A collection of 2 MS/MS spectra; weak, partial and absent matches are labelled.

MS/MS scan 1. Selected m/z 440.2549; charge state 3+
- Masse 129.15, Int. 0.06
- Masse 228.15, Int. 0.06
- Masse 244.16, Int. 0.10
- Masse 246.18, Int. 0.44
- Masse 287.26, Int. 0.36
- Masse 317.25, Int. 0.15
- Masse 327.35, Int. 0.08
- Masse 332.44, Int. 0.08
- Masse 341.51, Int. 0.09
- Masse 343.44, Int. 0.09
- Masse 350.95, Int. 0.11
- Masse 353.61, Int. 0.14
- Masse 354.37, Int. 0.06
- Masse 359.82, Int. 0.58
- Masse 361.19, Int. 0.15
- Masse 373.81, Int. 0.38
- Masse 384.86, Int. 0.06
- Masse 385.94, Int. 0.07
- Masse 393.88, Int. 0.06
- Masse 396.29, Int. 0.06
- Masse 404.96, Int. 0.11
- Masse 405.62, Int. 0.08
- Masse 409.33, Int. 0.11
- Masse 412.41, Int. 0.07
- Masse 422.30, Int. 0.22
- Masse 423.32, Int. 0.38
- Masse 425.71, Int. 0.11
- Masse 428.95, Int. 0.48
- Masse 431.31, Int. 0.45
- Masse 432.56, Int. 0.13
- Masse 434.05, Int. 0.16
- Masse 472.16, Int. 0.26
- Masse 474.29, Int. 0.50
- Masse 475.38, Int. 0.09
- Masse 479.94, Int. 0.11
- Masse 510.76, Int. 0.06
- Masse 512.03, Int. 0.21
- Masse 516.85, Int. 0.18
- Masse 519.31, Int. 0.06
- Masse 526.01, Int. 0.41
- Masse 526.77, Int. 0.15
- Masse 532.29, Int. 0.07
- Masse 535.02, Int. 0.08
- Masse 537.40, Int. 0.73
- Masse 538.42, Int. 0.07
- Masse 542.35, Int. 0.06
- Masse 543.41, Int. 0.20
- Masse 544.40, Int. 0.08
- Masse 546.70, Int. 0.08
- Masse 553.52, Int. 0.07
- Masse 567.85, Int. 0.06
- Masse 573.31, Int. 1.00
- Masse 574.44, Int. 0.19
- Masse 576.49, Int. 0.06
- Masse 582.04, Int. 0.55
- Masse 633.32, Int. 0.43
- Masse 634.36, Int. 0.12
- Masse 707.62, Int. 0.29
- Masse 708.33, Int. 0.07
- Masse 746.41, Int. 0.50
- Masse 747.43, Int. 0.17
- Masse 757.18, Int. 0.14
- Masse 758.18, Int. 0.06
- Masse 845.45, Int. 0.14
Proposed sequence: (+57.02)-VPHGAGGIVLDVK
Est. probability: 70%
Close rivals: VPH(+57.02)GAGGIVLDVK (10%)
The doubt is over which residue is modified.
Peak annotations (best match): 246.18: y2, 361.19: y3, 474.29: y4, 573.31: y5, 287.26: y5^2, 582.04: y12^2, 519.31: b5, 633.32: b7, 317.25: b7^2, 746.41: b8, 373.81: b8^2, 845.45: b9, 423.32: b9^2, 479.94: b10^2, 537.40: b11^2, 228.15: y2-H2O, 475.38: y4 isotope, 574.44: y5 isotope, 634.36: b7 isotope, 747.43: b8 isotope

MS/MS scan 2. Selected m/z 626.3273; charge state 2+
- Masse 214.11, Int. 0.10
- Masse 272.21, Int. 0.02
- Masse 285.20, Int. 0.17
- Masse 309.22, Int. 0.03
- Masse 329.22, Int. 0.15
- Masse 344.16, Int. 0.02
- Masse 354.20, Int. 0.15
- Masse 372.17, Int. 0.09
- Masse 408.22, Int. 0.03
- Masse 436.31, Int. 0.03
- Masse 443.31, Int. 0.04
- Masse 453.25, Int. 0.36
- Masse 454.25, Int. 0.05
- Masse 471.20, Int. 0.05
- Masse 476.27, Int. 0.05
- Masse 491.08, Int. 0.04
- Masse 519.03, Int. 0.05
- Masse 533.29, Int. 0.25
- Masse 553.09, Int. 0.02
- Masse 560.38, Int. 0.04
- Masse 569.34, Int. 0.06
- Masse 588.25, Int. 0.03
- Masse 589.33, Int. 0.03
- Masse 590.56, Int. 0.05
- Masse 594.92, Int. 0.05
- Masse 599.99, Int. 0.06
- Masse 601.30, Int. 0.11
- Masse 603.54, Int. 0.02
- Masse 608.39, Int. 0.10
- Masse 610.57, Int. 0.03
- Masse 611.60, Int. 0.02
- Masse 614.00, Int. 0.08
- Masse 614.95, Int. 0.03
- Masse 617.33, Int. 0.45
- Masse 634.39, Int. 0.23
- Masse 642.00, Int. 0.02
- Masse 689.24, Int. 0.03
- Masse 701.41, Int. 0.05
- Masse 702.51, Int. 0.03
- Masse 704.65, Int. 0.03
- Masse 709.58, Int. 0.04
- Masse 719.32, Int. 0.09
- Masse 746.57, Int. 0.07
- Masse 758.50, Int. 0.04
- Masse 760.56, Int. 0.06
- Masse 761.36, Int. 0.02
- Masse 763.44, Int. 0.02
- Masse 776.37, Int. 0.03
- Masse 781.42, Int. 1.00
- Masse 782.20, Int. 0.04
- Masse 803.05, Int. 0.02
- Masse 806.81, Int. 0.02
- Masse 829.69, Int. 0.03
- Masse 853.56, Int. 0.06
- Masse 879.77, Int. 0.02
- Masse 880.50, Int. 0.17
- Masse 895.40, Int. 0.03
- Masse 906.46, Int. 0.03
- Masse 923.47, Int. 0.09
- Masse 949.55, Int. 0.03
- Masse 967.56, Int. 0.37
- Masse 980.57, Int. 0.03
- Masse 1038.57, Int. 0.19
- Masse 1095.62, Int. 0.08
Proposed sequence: (+57.02)-VGASVFTGFGPR
Est. probability: 80%
Close rivals: nothing close
Peak annotations: 272.21: y2, 329.22: y3, 476.27: y4, 533.29: y5, 634.39: y6, 781.42: y7, 880.50: y8, 967.56: y9, 1038.57: y10, 1095.62: y11, 214.11: b2, 285.20: b3, 372.17: b4, 471.20: b5, 719.32: b7, 776.37: b8, 923.47: b9, 980.57: b10, 763.44: y7-H2O, 949.55: y9-H2O, 354.20: b4-H2O, 453.25: b5-H2O, 601.30: b6-NH3, 701.41: b7-H2O, 758.50: b8-H2O, 344.16: a4, 443.31: a5, 617.33: precursor-H2O^2

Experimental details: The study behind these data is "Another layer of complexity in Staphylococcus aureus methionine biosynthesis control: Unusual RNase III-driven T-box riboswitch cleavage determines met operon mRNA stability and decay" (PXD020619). The sample was taken from Staphylococcus aureus subsp. aureus str. Newman. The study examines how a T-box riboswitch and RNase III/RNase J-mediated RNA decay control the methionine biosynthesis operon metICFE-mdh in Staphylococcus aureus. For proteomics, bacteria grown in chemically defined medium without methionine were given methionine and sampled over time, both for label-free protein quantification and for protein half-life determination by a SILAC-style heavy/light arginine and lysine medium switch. Digestion: trypsin. Fragmentation = CID. MS2 resolution: low (0.5 m/z tolerance).